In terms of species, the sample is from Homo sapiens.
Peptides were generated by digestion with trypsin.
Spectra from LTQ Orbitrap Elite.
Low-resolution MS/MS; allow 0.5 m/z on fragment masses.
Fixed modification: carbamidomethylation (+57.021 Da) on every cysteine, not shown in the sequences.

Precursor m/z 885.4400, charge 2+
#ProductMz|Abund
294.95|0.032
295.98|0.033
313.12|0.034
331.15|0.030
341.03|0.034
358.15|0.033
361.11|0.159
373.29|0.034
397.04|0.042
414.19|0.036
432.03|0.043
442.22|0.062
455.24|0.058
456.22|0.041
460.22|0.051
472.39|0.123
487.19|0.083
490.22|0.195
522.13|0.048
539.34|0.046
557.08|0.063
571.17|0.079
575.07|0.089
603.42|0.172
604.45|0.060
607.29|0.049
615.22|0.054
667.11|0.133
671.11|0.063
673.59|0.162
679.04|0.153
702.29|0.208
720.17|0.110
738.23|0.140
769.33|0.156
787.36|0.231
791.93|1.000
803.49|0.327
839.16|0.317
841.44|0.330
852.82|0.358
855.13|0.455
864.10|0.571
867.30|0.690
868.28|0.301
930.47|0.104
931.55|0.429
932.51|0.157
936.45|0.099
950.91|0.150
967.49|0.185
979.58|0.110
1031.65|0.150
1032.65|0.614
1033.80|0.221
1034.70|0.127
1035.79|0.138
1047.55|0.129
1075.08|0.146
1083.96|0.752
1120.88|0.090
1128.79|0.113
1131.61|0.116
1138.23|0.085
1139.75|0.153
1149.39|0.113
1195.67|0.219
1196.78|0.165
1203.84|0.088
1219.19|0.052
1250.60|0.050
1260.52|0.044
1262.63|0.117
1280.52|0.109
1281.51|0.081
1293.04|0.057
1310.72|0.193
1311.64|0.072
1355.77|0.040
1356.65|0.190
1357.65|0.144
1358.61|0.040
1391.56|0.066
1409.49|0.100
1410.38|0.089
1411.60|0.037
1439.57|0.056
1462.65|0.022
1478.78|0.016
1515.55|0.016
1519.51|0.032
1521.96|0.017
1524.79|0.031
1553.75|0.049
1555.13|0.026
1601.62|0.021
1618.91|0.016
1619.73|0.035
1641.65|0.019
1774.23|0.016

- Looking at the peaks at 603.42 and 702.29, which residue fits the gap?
  The separation is 98.87, consistent with valine (V) at residue mass 99.07.

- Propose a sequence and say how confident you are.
  SEGGEDYTGATVIEPLK(+4.03)
Posterior probability: 99%
Lower-ranked matches: none

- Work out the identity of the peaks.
  313.12 = b4-H2O; 331.15 = b4; 361.11 = y3; 432.03 = a5; 442.22 = b5-H2O; 460.22 = b5; 472.39 = y4-H2O; 490.22 = y4; 557.08 = b6-H2O; 575.07 = b6; 603.42 = y5; 604.45 = y5 iso1; 702.29 = y6; 720.17 = b7-H2O; 738.23 = b7; 803.49 = y7; 839.16 = b8; 931.55 = y9; 932.51 = y9 iso1; 967.49 = b10; 1032.65 = y10; 1033.80 = y10 iso1; 1149.39 = b12-H2O; 1195.67 = y11; 1196.78 = y11 iso1; 1262.63 = b13-H2O; 1280.52 = b13; 1281.51 = b13 iso1; 1310.72 = y12; 1311.64 = y12 iso1; 1391.56 = b14-H2O; 1409.49 = b14; 1410.38 = b14 iso1; 1439.57 = y13; 1478.78 = y14-H2O; 1553.75 = y15; 1601.62 = b16-H2O; 1619.73 = b16

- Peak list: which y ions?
  y3, y4, y5, y6, y7, y9, y10, y11, y12, y13 and y15.

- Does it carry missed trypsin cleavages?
  There are none.